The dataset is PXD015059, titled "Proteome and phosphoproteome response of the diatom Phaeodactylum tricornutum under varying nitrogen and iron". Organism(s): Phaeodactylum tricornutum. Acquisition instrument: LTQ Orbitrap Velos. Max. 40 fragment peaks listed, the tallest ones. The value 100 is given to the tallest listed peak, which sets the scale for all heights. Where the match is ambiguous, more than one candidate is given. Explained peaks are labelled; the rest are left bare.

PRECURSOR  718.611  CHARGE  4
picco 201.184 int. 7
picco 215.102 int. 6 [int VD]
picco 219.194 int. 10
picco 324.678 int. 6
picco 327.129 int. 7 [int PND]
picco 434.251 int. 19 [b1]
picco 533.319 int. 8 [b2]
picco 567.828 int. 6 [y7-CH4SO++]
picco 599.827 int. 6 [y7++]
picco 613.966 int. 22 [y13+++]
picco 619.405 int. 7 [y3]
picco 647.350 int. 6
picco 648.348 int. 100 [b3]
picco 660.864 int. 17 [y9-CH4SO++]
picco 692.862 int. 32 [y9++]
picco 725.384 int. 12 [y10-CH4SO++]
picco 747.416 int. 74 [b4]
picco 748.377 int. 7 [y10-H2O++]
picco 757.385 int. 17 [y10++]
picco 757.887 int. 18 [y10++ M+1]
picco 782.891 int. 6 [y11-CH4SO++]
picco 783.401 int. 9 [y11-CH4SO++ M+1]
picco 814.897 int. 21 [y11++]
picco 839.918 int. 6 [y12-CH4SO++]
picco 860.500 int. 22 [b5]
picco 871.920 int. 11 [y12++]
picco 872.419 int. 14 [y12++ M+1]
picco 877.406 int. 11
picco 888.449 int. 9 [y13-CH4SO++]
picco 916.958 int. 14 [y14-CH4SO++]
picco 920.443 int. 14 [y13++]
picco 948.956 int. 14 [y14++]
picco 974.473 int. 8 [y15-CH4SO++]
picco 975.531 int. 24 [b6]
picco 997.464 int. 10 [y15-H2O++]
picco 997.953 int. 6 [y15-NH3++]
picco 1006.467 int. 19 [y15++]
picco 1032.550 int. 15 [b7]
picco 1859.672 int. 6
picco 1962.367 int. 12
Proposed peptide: (itraq8)-EVDVLDGPNDEGEM(ox)FERPAK(itraq8)
P(correct): 98%
Competing matches: none
Calculated monoisotopic mass: 2870.4218 Da
Backbone bonds with an ion: 13 of 19
Order not shown by the fragments: G12-E13, M14-R17, P18-K20